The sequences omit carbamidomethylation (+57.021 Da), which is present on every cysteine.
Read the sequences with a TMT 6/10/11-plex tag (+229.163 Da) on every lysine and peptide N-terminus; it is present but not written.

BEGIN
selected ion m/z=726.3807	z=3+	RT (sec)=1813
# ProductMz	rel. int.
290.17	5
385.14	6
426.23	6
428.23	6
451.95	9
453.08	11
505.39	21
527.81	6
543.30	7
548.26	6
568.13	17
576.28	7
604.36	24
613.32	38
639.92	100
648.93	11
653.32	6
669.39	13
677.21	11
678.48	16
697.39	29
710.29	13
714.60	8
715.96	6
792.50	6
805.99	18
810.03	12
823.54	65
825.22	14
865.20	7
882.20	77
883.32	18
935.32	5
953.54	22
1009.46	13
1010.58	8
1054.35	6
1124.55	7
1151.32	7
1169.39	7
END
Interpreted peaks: y3+ +RPR (428.23) | y7++ (451.95) | y11+++ (453.08) | b14++ (953.54) | y10-H2O++ (613.32)
ID: EAPYMLPEDVFVERPR (90%)
Elemental formula: C96[13C]4H154N23[15N]O28S | Error: +0.6 ppm | Protein: Protein EFR3 homolog B (EFR3B, Q9Y2G0) | Organism: Homo sapiens | Observed mass: 2176.120 Da

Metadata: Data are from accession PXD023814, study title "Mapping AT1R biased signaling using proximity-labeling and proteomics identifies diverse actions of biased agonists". The sample is from Homo sapiens. Sample details: material: cells (streptavidin-enriched proximity-labeled proteins); genotype: doxycycline-inducible AT1R-APEX overexpression; extract: biotin-streptavidin enrichment; method: TMT multiplexed labeling, Orbitrap. enzyme=trypsin. Which fragmentation method? CID. The fragment scans are low resolution (about ±0.5 m/z).